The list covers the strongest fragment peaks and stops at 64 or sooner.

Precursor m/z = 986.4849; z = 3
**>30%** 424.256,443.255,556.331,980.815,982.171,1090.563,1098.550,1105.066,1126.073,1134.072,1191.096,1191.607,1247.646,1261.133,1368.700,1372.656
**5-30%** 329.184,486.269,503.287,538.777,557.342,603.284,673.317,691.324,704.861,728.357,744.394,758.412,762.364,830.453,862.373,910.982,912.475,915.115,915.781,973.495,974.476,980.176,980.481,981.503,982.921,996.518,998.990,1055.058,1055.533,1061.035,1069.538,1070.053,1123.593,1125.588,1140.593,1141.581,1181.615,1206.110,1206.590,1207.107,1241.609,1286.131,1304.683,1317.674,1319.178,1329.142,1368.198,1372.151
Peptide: TLSSSSQASLEIDSLHEGIDFYSTITR
ID confidence: uncertain
Peak assignments: 673.317 [b7-H2O], 691.324 [b7], 762.364 [b8], 980.481 [precursor-H2O+++], 980.815 [precursor-NH3+++], 1098.550 [y19++], 1134.072 [y20++], 1241.609 [y22++], 1372.151 [y25++]

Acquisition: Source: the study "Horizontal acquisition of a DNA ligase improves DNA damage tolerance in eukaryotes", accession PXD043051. The sample analysed here came from Adineta vaga. Sample details: material: whole animal soluble protein extract. Enzymatic digestion was performed using trypsin. Tandem mass spectra were obtained on timsTOF Pro.